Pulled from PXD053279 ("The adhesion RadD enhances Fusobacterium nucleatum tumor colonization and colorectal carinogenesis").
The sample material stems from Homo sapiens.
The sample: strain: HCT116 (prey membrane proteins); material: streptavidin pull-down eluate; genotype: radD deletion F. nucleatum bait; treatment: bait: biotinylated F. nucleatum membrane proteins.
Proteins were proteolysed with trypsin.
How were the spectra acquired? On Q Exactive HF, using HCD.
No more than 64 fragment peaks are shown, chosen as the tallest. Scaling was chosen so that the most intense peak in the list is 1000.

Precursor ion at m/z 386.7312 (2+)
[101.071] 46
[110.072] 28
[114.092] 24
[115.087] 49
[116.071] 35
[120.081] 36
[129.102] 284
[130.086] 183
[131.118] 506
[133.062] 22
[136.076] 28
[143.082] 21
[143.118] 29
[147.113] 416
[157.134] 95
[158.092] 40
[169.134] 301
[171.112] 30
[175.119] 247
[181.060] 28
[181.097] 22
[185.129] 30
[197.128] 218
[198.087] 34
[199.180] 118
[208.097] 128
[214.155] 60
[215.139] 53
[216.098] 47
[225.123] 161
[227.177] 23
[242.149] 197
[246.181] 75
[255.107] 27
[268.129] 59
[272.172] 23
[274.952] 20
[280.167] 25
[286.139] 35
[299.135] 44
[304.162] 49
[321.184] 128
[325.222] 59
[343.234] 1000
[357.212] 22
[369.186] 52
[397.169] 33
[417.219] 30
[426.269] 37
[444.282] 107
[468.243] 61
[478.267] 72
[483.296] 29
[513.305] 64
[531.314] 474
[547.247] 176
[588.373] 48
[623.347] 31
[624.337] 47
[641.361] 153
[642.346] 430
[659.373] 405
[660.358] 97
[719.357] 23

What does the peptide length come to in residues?
Its length is 7 residues.

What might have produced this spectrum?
{"IQSTPVK": 0.99}

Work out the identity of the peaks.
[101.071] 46 imm. Q
[110.072] 28 n/a
[114.092] 24 n/a
[115.087] 49 n/a
[116.071] 35 n/a
[120.081] 36 n/a
[129.102] 284 y1-H2O
[130.086] 183 y1-NH3
[131.118] 506 n/a
[133.062] 22 n/a
[136.076] 28 n/a
[143.082] 21 n/a
[143.118] 29 n/a
[147.113] 416 y1
[157.134] 95 n/a
[158.092] 40 n/a
[169.134] 301 PV-CO internal
[171.112] 30 n/a
[175.119] 247 n/a
[181.060] 28 n/a
[181.097] 22 n/a
[185.129] 30 n/a
[197.128] 218 PV internal
[198.087] 34 QS-H2O internal
[199.180] 118 n/a
[208.097] 128 n/a
[214.155] 60 a2
[215.139] 53 n/a
[216.098] 47 QS internal
[225.123] 161 b2-NH3
[227.177] 23 n/a
[242.149] 197 b2
[246.181] 75 y2
[255.107] 27 n/a
[268.129] 59 STP-H2O internal
[272.172] 23 n/a
[274.952] 20 n/a
[280.167] 25 n/a
[286.139] 35 STP internal
[299.135] 44 n/a
[304.162] 49 n/a
[321.184] 128 y6-H2O^2+
[325.222] 59 y3-H2O
[343.234] 1000 y3
[357.212] 22 n/a
[369.186] 52 n/a
[397.169] 33 n/a
[417.219] 30 n/a
[426.269] 37 y4-H2O
[444.282] 107 y4
[468.243] 61 n/a
[478.267] 72 n/a
[483.296] 29 n/a
[513.305] 64 y5-H2O
[531.314] 474 y5
[547.247] 176 n/a
[588.373] 48 n/a
[623.347] 31 n/a
[624.337] 47 n/a
[641.361] 153 y6-H2O
[642.346] 430 y6-NH3
[659.373] 405 y6
[660.358] 97 n/a
[719.357] 23 n/a

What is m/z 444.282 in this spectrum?
For m/z 444.282, the assignment is y4: the last 4 residues (TPVK), charge 1+.

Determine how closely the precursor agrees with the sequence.
The theoretical value, m/z 386.7318, yields a relative error of -1.6 ppm.

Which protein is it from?
Ras-related protein Rab-1A (RAB1A, P62820), residues 192 to 198.